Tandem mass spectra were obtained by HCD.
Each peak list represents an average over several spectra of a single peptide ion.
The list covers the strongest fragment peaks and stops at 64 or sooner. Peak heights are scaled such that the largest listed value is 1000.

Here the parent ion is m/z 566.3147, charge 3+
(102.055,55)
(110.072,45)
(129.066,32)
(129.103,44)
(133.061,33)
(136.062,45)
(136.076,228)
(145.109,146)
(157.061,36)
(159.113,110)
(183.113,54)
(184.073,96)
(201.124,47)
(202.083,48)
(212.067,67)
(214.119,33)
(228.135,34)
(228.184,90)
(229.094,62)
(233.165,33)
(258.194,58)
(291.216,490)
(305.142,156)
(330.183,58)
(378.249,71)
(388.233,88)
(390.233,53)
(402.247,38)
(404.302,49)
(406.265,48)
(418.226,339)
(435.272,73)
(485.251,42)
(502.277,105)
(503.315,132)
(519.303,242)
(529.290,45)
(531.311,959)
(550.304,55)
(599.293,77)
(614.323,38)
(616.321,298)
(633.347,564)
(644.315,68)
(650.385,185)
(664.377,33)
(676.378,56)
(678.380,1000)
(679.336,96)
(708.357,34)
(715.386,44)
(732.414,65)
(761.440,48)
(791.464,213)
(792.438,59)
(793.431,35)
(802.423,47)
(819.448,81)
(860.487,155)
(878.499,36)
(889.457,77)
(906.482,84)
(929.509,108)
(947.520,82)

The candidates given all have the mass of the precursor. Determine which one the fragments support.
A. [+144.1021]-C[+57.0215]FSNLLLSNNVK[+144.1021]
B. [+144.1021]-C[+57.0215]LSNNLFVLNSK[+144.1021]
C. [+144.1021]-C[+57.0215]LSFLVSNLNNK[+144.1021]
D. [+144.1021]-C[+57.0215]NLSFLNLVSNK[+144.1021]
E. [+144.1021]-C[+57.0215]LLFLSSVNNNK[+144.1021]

[+144.1021]-C[+57.0215]LLFLSSVNNNK[+144.1021], candidate E.

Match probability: 0.99
Assignments:
145.11 intact tag
183.11 internal LS-H2O
201.12 internal LS
214.12 internal VN
229.09 internal NN
291.22 y1+
305.14 b1+
388.23 y2-NH3+
390.23 a2+
418.23 b2+
502.28 y3-NH3+
503.32 a3+
519.30 y3+
531.31 b3+
616.32 y4-NH3+
633.35 y4+
650.39 a4+
678.38 b4+
715.39 y5-NH3+
732.41 y5+
791.46 b5+
802.42 y6-NH3+
819.45 y6+
860.49 b6-H2O+
878.50 b6+
889.46 y7-NH3+
906.48 y7+
947.52 b7-H2O+